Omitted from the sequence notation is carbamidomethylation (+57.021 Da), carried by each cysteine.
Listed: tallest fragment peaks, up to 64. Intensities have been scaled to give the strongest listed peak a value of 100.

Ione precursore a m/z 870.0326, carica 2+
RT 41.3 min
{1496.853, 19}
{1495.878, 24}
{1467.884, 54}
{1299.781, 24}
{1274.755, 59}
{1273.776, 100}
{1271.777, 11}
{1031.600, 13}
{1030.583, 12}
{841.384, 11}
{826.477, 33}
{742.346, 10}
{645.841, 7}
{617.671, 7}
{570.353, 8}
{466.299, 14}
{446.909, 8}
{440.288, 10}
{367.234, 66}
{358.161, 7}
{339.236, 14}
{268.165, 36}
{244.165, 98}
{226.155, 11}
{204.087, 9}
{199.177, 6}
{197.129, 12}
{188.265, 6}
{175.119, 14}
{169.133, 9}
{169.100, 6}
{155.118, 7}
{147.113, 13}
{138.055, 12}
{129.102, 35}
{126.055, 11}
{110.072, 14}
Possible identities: {"VPVAVPVDRPVAVPVPK": "90%"}
Modified residues: none | Calculated monoisotopic mass: 1738.0505 Da | Bonds covered: 6 of 16 | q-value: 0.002 | Source protein: Tetra-peptide repeat homeobox protein 1 (100578625, A0A7M7GBH3) | Precursor neutral mass: 1738.051 Da | Order not fixed by the main ion series: V1-P2, V3-A4, P6-V13, P14-V15
Interpreted peaks: y1-H2O+ 129.10, y1+ 147.11, a2+ 169.13, b2+ 197.13, y2-H2O+ 226.16, y2+ 244.17, int. PVA 268.17, b4+ 367.23, y4+ 440.29, b5+ 466.30, a13+ 1271.78, y12+ 1273.78, b13+ 1299.78, b15+ 1495.88

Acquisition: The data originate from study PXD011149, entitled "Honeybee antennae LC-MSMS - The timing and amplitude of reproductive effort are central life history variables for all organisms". Source species: Apis mellifera. The proteins underwent trypsin digestion. Which instrument? Q Exactive.